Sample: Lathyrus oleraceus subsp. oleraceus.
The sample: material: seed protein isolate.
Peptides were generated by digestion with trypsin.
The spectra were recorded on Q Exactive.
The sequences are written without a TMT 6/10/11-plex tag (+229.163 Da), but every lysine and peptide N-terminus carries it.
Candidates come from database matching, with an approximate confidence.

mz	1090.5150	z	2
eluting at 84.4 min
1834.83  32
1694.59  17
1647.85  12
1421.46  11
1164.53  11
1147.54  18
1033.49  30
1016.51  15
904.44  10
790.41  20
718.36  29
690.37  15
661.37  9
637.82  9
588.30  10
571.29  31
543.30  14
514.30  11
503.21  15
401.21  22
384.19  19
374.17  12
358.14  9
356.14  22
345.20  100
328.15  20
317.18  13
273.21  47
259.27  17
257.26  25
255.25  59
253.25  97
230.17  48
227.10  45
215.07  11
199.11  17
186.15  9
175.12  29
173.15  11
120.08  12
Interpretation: DPEFWEMPEEFLPER
Match probability: 99%
PTMs: only the fixed ones | Elemental formula: C98[13C]4H143N20[15N]O30S | Mass error: +0.9 ppm | Matched intensity: 52% | Bond coverage: 11 of 14 | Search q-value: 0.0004 | Source protein: Cytochrome P450 71A1 (KIW84_053466, A0A9D4WSV0) | Taxon: Pisum sativum | Neutral mass: 2179.015 Da
Fragment annotation: 175.12 is y1, 401.21 is y3, 514.30 is y4, 661.37 is y5, 790.41 is y6, 1016.51 is y8, 1147.54 is y9, 345.20 is b1, 571.29 is b3, 718.36 is b4, 904.44 is b5, 1033.49 is b6, 1164.53 is b7, 384.19 is y3-17, 543.30 is a3, 690.37 is a4, 356.14 is int PEE, 358.14 is int EMP, 374.17 is int PEF, 503.21 is int PEEF, 120.08 is immonium F, 230.17 is whole tag